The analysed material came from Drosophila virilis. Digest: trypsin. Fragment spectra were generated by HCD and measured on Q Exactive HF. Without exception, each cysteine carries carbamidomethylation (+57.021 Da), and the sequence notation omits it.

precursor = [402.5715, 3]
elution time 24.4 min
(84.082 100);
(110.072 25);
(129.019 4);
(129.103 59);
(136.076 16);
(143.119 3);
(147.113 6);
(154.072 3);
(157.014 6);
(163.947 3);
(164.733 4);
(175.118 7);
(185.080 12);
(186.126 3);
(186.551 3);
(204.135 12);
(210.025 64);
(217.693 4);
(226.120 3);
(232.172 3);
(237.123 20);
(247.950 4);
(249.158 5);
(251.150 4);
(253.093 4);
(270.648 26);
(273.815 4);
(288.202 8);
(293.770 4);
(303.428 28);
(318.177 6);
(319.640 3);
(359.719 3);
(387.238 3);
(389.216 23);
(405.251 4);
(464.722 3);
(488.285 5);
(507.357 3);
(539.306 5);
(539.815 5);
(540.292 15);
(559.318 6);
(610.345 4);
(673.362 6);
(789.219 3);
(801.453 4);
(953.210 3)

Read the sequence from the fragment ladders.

A neutral mass of 1204.693 Da follows from the precursor at m/z 402.5715 with charge 3+.

The y series is read from the C-terminus and starts from water plus a proton (19.018):
y1 147.113: +128.095 = K
y2 204.135: +57.022 = G
y3 318.177: +114.042 = N
y4 389.216: +71.039 = A
y5 488.285: +99.069 = V
y6 559.318: +71.033 = A
y7 673.362: +114.044 = N
y8 801.453: +128.091 = K
Last y -> MH+ (whole peptide): 404.25 = a gap (residues unknown)

Together the steps give [gap 404.25]KNAVANGK, with each open stretch written as its mass.

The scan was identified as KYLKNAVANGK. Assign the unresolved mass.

The gap of 404.25 is KYL, calculated 404.242.
The peptide's calculated mass is 1204.693 Da.

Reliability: 0.99
What each peak is: 84.08 (imm. K-NH3), 129.10 (y1-H2O), 136.08 (imm. Y), 147.11 (y1), 204.14 (y2), 318.18 (y3), 359.72 (b6^2), 387.24 (b3-H2O), 389.22 (y4), 405.25 (b3), 488.29 (y5), 539.31 (y10^2), 559.32 (y6), 673.36 (y7), 801.45 (y8)